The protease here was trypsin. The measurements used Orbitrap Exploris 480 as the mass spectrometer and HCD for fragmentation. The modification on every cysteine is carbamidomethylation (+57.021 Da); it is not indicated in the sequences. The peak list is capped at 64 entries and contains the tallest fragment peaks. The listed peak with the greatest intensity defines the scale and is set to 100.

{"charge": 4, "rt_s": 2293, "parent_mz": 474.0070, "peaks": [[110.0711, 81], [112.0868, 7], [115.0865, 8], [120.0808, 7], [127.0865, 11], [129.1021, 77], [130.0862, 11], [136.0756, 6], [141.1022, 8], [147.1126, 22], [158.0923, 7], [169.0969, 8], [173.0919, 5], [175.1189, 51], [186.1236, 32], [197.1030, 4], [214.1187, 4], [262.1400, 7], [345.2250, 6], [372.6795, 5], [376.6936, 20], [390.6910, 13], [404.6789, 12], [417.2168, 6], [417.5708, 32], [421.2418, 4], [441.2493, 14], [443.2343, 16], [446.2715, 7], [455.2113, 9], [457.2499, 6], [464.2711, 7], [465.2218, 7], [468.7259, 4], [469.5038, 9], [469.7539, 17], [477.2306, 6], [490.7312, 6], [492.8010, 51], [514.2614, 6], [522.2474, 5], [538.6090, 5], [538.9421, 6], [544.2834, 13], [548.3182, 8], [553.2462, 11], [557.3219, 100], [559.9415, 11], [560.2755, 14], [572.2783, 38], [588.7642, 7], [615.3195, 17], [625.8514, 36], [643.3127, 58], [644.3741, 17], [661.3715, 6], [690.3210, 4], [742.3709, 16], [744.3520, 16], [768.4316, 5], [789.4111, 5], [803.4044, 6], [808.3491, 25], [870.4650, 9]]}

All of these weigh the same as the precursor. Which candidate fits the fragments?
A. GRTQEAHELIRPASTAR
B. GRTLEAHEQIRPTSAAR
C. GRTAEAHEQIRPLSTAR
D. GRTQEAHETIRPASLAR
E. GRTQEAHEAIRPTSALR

E = GRTQEAHEAIRPTSALR. Series b and y, matched ions: 13 for A, 2 for B, 5 for C, 14 for D and 18 for E.

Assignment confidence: 0.99
Ions assigned: 110.0711 imm(H) | 112.0868 imm(R-NH3) | 158.0923 b3^2 | 175.1189 y1 | 197.1030 b2-NH3 | 390.6910 b7^2 | 417.2168 b11^3 | 417.5708 y11^3 | 441.2493 y12^3 | 443.2343 b4 | 446.2715 y4 | 455.2113 b8^2 | 469.5038 prec-H2O^4 | 469.7539 prec-NH3^4 | 490.7312 b9^2 | 492.8010 y9^2 | 544.2834 a5 | 548.3182 y10-H2O^2 | 557.3219 y10^2 | 572.2783 b5 | 615.3195 a6 | 625.8514 y11^2 | 643.3127 b6 | 644.3741 y6 | 661.3715 y12^2 | 803.4044 b15^2